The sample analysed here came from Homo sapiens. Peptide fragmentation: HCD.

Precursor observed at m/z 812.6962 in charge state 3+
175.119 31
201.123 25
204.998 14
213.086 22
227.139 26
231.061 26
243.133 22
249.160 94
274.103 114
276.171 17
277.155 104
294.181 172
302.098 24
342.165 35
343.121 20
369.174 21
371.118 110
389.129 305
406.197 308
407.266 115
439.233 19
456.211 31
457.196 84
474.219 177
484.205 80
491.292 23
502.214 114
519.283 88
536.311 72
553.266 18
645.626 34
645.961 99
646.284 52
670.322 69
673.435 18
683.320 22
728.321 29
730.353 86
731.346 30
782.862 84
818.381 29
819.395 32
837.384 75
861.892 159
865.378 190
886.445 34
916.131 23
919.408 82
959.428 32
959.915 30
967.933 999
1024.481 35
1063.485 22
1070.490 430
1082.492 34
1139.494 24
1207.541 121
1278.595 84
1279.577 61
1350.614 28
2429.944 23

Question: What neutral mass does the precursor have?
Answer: 2435.067 Da [(m/z − 1.00728) × 3].

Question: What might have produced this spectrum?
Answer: SADDLPDSASQAAHPQDSAFSYR 0.99

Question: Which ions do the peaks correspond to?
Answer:
175.119: y1+
213.086: internal PD
231.061: internal DD
274.103: b3+
302.098: internal ADD
371.118: b4-H2O+
389.129: b4+
474.219: a5+
484.205: b5-H2O+
502.214: b5+
646.284: internal PQDSAF
730.353: y6+
782.862: y14++
818.381: y15++
861.892: y16++
919.408: y17++
959.428: y18-NH3++
967.933: y18++
1024.481: y19++
1070.490: y9+
1139.494: y21++
1207.541: y10+
1278.595: y11+